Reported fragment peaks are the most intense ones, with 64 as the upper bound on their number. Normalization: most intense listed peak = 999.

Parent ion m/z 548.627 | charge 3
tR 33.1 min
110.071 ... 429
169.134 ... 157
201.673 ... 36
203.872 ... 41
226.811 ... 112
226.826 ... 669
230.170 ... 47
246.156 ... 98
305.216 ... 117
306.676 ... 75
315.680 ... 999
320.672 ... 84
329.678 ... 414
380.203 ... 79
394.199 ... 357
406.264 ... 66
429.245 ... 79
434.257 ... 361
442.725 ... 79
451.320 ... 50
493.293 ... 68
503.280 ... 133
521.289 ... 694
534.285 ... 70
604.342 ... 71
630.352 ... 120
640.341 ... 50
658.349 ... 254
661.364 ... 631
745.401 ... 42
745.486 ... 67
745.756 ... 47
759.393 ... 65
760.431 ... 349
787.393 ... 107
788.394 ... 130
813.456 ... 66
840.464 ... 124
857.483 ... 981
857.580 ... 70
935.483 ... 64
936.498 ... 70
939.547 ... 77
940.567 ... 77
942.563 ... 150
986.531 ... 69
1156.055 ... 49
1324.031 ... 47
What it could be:
* [TMTpro]-ESHEPVGSQTLR (99%)
Modifications: a TMTpro tag on the N-terminus | Matched intensity: 63% | Bonds covered: 7 of 11 | Protein match: DUF4010 domain-containing protein (Bd1333, Q6MNC6) | Protein positions: 87-98 | Taxon: Bdellovibrio bacteriovorus
Annotated peaks: {"y5": 604.342, "y6": 661.364, "y7": 760.431, "y8": 857.483, "y8(2+)": 429.245, "y9": 986.531, "b1": 434.257, "b2": 521.289, "b3": 658.349, "b3(2+)": 329.678, "b4": 787.393, "b4(2+)": 394.199, "b5(2+)": 442.725, "y8-NH3": 840.464, "b2-H2O": 503.280, "b3-H2O": 640.341, "b3-H2O(2+)": 320.672, "a1": 406.264, "a2": 493.293, "a3": 630.352, "a4": 759.393, "imm. H": 110.071, "cleaved tag": 305.216}

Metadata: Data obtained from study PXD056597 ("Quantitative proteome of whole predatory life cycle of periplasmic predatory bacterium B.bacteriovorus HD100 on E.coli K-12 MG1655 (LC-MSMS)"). The specimen is from Bdellovibrio bacteriovorus HD100. Sample conditions: strain: HD100 and K-12 MG1655; material: cell pellet; genotype: wild type; medium: Ca/HEPES buffer. Protease: trypsin. Data were collected on Orbitrap Fusion Lumos.